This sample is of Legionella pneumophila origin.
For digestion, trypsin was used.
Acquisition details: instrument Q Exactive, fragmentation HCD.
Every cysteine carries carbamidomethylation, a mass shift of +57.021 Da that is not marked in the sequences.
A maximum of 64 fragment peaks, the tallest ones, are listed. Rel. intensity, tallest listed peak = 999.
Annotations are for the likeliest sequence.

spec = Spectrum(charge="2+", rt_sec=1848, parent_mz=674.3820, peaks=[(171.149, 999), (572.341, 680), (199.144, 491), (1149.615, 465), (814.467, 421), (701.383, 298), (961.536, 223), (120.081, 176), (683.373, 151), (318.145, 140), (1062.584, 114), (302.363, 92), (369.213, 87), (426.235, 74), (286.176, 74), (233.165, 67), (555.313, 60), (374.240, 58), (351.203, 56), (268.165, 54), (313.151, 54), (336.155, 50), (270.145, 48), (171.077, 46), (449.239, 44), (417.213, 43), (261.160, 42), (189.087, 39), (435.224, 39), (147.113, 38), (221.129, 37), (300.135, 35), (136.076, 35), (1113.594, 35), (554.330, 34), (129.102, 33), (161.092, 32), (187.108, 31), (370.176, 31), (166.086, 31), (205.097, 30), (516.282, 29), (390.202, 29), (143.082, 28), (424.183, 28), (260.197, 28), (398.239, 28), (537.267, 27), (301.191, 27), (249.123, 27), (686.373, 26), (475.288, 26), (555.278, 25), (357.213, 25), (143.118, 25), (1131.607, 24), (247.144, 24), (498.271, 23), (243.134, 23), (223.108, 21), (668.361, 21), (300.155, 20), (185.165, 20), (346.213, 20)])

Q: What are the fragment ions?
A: 147.113 [y1 +K], 260.197 [y2 +L], 374.240 [y3 +N], 475.288 [y4 +T], 572.341 [y5 +P], 701.383 [y6 +E], 814.467 [y7 +I], 961.536 [y8 +F], 1062.584 [y9 +T], 1149.615 [y10 +S], 199.144 [b2 +VV], 286.176 [b3 +S], 129.102 [y1-H2O], 357.213 [y3-NH3], 554.330 [y5-H2O], 555.313 [y5-NH3], 683.373 [y6-H2O], 1131.607 [y10-H2O], 268.165 [b3-H2O], 369.213 [b4-H2O], 516.282 [b5-H2O], 171.149 [a2], 161.092 [internal ST-CO], 171.077 [internal ST-H2O], 187.108 [internal VS], 189.087 [internal ST], 221.129 [internal TF-CO], 233.165 [internal FI-CO], 243.134 [internal IE], 249.123 [internal TF], 261.160 [internal FI], 313.151 [internal PTN], 318.145 [internal STF-H2O], 336.155 [internal STF], 390.202 [internal FIE], 426.235 [internal PTNL], 435.224 [internal VSTF], 449.239 [internal STFI], 120.081 [immonium F]

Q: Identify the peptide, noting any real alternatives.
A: VVSTFIEPTNLK
Match probability: 0.99
Not ruled out: none in contention

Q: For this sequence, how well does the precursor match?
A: Theory gives m/z 674.3796; the error is then +3.6 ppm.

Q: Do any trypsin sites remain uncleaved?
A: None present.

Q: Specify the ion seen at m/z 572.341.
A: It is y5 at m/z 572.341: the last 5 residues (PTNLK), charge 1+.